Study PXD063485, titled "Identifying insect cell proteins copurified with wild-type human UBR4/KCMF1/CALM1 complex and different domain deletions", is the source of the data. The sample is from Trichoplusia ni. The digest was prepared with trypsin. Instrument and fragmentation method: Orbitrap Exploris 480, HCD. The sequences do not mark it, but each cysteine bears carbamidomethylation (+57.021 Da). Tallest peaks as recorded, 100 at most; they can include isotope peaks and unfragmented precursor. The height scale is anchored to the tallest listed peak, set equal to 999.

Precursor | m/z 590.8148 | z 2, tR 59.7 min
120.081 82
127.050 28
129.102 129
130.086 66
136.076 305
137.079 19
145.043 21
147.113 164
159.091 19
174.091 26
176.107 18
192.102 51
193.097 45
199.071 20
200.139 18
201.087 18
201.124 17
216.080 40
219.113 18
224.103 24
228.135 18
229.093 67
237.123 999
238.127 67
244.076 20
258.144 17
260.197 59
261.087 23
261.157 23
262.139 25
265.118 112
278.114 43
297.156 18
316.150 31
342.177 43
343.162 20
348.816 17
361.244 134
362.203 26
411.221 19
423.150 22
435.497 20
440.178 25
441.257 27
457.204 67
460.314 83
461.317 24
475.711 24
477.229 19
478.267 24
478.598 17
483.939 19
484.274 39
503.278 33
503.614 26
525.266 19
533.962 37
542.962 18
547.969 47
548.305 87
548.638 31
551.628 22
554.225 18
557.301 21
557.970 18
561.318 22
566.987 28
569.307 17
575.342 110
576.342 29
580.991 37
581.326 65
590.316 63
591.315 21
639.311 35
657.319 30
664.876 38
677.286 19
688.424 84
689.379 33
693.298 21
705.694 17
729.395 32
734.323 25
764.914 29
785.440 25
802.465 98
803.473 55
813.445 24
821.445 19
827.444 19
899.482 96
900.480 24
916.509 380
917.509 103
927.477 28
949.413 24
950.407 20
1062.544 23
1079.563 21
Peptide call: TYNNLDVTLK, confident
Precursor mass error: +1.3 ppm; Matched intensity: 65%; Bonds covered: 9 of 9; Taxon: Trichoplusia ni; Measured neutral mass: 1179.615 Da; Stretches of unproven order: none
Matched peaks:
147.11,y_1
260.20,y_2
361.24,y_3
460.31,y_4
575.34,y_5
688.42,y_6
802.47,y_7
916.51,y_8
1079.56,y_9
265.12,b_2
129.10,y_1-H2O
130.09,y_1-NH3
785.44,y_7-NH3
899.48,y_8-NH3
1062.54,y_9-NH3
237.12,a_2
200.14,NL-CO internal
201.12,VT internal
228.14,NL internal
229.09,NN internal
278.11,YN internal
316.15,DVT internal
342.18,NNL internal
343.16,NLD internal
457.20,NNLD internal
136.08,Imm-Y
137.08,Imm-Y isotope
238.13,a_2 isotope
461.32,y_4 isotope
576.34,y_5 isotope
803.47,y_7 isotope
900.48,y_8-NH3 isotope
917.51,y_8 isotope